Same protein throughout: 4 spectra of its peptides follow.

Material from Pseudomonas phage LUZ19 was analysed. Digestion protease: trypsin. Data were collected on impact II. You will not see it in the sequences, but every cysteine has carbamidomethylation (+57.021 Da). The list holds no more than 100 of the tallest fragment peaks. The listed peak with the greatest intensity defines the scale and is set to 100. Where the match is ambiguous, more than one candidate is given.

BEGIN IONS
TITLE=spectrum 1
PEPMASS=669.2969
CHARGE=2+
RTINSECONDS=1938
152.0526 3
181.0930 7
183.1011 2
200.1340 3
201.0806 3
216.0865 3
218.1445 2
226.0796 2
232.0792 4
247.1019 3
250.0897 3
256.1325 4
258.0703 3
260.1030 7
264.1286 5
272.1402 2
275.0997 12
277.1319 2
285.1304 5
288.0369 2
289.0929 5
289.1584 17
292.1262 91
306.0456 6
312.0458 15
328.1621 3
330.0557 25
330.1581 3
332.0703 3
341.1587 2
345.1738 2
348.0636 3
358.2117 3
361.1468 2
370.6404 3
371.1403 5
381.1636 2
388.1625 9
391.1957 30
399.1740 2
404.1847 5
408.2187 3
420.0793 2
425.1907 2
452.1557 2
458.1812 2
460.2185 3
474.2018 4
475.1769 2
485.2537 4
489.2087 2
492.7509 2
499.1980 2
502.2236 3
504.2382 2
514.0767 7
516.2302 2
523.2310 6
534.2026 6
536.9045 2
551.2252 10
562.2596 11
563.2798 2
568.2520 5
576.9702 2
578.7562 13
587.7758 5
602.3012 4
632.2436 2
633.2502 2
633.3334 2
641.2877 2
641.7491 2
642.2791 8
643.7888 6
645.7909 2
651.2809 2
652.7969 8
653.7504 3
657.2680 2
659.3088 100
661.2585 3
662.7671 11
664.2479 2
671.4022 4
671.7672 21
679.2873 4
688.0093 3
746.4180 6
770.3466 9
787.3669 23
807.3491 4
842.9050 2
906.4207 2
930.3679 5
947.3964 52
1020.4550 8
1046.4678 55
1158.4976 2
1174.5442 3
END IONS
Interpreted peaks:
y2 +NR: 289.16
y3 +D: 404.18
y5 +GT: 562.26
y6 +P: 659.31
y6++: 330.16
y7 +Q: 787.37
y8 +C: 947.40
y8++: 474.20
y9 +V: 1046.47
b2 +YQ: 292.13
b3 +V: 391.20
b4 +C: 551.23
b5 +Q: 679.29
y6-H2O: 641.29
y6-NH3: 642.28
y7-NH3: 770.35
y8-NH3: 930.37
y10-H2O++: 578.76
b2-NH3: 275.10
b4-NH3: 534.20
a4: 523.23
internal VC: 260.10
internal QVC: 388.16
Top candidate: YQVCQPGTDNR
Certainty: almost certain
Also possible: none close

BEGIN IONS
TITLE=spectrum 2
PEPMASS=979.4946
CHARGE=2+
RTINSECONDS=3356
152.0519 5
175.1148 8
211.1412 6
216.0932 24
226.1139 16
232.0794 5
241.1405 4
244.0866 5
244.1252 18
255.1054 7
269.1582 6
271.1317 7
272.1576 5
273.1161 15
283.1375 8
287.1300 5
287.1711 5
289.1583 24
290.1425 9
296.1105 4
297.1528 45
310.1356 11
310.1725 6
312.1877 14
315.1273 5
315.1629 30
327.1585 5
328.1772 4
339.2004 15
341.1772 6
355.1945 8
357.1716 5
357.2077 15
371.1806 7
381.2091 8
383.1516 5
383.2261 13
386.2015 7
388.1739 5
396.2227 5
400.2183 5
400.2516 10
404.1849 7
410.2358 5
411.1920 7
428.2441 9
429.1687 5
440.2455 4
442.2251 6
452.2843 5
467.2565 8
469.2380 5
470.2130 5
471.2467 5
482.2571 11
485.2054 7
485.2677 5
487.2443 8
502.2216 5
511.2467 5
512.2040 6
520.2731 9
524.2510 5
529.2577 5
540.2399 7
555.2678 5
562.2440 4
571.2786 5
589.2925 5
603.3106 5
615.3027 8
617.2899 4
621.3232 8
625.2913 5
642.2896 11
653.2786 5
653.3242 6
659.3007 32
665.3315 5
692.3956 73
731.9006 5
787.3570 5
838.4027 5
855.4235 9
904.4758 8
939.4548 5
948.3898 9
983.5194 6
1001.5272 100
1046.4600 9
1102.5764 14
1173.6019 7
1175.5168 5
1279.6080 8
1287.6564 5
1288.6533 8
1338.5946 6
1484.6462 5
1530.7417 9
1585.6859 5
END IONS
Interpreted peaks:
y2 +YK: 310.17
y3 +A: 381.21
y4 +T: 482.26
y6 +PL: 692.40
y8 +PD: 904.48
y9 +P: 1001.53
y10 +T: 1102.58
y11 +A: 1173.60
y13 +GG: 1287.66
y16 +GGE: 1530.74
b3 +AAT: 244.13
b4 +A: 315.16
b5 +L: 428.24
b6 +G: 485.27
y9-H2O: 983.52
b3-H2O: 226.11
b4-H2O: 297.15
b5-H2O: 410.24
b6-H2O: 467.26
b8-H2O: 653.32
b11-H2O: 838.40
b12-H2O: 939.45
a4: 287.17
a5: 400.25
internal GGAT: 287.13
internal PPD: 310.14
internal PLT: 312.19
internal EGGA: 315.13
internal LGGE: 357.17
internal ATAL: 357.21
internal PLTA: 383.23
internal PPDPL: 520.27
internal PPDPLT: 621.32
y13 isotope: 1288.65
Top candidate: AATALGGEGGATPPDPLTAYK
Certainty: almost certain
Also possible: none close

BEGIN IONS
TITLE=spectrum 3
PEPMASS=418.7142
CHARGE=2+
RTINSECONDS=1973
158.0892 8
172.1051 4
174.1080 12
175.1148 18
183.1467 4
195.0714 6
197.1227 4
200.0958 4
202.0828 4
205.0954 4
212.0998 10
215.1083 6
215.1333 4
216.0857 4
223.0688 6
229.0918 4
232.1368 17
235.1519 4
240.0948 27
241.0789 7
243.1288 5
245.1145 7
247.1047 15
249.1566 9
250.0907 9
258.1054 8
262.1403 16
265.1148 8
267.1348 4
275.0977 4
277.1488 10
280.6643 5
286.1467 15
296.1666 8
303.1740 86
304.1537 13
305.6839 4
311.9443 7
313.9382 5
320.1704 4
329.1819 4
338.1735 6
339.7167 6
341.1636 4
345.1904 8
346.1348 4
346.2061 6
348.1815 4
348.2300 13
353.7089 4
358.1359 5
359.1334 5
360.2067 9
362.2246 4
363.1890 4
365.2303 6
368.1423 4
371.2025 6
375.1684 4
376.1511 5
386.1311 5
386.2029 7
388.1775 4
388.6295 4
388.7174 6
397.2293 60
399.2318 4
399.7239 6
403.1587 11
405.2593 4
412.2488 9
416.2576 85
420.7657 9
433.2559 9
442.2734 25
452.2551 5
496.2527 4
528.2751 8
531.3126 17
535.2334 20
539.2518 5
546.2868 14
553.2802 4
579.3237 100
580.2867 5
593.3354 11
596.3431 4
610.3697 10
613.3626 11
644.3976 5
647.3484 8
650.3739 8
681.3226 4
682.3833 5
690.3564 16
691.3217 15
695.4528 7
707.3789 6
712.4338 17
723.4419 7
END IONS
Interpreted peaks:
y1 +R: 175.11
y2 +G: 232.14
y3 +A: 303.17
y4 +L: 416.26
y5 +Y: 579.32
y6 +Q: 707.38
b2 +EQ: 258.11
y1-NH3: 158.09
y2-NH3: 215.11
y3-NH3: 286.15
y4-NH3: 399.23
y6-NH3: 690.36
b2-H2O: 240.09
b2-NH3: 241.08
b3-H2O: 403.16
Top candidate: EQYLAGR
Certainty: almost certain
Also possible: none close

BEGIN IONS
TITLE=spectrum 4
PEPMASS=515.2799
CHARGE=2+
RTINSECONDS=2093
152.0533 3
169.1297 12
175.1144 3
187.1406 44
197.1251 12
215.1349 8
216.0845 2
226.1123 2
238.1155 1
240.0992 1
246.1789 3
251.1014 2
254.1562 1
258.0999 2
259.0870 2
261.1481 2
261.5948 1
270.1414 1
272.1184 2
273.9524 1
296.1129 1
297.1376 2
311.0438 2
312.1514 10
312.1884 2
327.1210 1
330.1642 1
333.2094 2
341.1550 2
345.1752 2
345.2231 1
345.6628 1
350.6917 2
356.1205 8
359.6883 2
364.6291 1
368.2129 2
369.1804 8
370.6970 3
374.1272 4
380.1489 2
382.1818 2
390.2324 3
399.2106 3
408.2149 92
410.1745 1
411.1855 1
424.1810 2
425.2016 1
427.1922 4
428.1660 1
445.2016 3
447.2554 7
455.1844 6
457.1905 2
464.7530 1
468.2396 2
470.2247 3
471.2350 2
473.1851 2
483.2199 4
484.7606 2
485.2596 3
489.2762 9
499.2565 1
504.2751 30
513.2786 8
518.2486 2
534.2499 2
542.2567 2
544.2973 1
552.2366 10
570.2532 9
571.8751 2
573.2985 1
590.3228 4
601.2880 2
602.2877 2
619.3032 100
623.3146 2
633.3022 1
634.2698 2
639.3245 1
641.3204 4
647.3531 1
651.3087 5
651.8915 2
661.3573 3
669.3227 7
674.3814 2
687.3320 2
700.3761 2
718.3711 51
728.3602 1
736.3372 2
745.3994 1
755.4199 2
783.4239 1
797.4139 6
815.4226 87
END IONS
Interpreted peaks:
y2 +VK: 246.18
y3 +S: 333.21
y4 +G: 390.23
y5 +G: 447.26
y6 +G: 504.28
y7 +D: 619.30
y8 +V: 718.37
y8++: 359.69
y9 +P: 815.42
y9++: 408.21
y10++ +L: 464.75
b2 +TL: 215.13
b3 +P: 312.19
y7-H2O: 601.29
y9-H2O: 797.41
y9-H2O++: 399.21
b2-H2O: 197.13
a2: 187.14
internal PVD: 312.15
internal PVDGGG: 483.22
Top candidate: TLPVDGGGSVK
Certainty: almost certain
Also possible: none close

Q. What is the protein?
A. Phage particle protein (gp47, A9J7E3).

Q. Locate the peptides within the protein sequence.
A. EQYLAGR (6-12), YQVCQPGTDNR (19-29), AATALGGEGGATPPDPLTAYK (50-70), TLPVDGGGSVK (76-86).

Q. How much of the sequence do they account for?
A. Together they cover 50 out of 104 residues (48%).